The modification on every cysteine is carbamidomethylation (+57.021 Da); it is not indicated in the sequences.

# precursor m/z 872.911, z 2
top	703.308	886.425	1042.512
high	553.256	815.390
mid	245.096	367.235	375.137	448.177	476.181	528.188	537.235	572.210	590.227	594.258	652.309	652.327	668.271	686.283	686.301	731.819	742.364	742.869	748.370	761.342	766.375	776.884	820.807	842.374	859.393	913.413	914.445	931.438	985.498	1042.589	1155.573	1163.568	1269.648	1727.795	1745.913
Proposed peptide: DQMTNLGVAYVCFAR, probability 65%; or DQMTNIGVAYVCFAR, probability 30%
The sequence fits with Ile and with Leu.
Precursor neutral mass: 1743.807 Da
Labelled peaks under the best match: 375.14 [b3] | 476.18 [b4] | 553.26 [y4] | 572.21 [b5-18] | 590.23 [b5] | 652.33 [y5] | 686.28 [b6-17] | 703.31 [b6] | 742.36 [y13-18(2+)] | 742.87 [y13-17(2+)] | 815.39 [y6] | 842.37 [b8-17] | 859.39 [b8] | 886.43 [y7] | 913.41 [b9-17] | 985.50 [y8] | 1042.51 [y9] | 1269.65 [y11]

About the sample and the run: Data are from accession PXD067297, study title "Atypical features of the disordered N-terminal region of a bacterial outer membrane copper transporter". This sample is of Caulobacter vibrioides NA1000 origin. Conditions of this sample: strain: NA1000; medium: PYE. Enzymatic digestion was performed using trypsin. Source instrument: timsTOF Pro.